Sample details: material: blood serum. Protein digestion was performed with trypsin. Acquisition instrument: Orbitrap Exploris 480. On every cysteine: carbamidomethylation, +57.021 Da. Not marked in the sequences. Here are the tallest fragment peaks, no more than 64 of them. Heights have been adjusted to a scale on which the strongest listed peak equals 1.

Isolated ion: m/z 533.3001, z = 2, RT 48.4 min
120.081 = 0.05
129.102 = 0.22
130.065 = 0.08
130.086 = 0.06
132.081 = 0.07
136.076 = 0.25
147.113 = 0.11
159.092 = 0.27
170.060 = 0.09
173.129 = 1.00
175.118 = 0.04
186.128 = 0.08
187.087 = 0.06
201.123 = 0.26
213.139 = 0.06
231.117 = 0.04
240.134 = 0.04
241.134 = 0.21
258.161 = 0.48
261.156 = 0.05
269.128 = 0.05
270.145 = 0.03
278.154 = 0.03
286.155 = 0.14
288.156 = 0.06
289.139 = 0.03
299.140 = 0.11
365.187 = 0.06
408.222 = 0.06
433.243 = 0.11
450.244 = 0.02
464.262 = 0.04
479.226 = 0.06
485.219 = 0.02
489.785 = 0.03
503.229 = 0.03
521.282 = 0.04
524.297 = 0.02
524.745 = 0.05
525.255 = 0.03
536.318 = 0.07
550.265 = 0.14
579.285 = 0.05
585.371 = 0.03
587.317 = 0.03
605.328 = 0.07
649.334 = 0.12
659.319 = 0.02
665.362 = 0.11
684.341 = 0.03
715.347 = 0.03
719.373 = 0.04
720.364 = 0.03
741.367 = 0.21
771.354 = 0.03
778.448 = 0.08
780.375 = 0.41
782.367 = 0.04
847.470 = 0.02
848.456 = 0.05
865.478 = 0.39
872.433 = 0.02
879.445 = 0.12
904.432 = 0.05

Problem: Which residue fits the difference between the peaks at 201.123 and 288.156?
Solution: It works out to 87.033, which fits serine (S) (residue mass 87.032).

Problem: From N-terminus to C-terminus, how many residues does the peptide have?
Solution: It contains 9 residues.

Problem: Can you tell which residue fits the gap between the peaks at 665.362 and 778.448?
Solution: Difference 113.086, in line with leucine or isoleucine (L/I) (residue mass 113.084).

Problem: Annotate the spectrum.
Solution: 173.129 (a2), 865.478 (y7), 201.123 (b2), 129.102 (y1-H2O), 665.362 (y5), 433.243 (y7(2+)), 147.113 (y1), 778.448 (y6), 536.318 (y4), 130.086 (y1-NH3), 408.222 (y3), 288.156 (b3), 261.156 (y2), 120.081 (F immonium), 848.456 (y7-NH3), 270.145 (b3-H2O), 489.785 (y8(2+)), 847.470 (y7-H2O), 524.297 (p-H2O(2+))

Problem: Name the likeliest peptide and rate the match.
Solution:
1. SLSLEKFNK | 0.99

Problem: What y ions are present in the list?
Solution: y1, y2, y3, y4, y5, y6, y7 and y8.

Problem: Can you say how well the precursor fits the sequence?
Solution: The theoretical m/z is 533.3006, which gives an error of -0.9 ppm.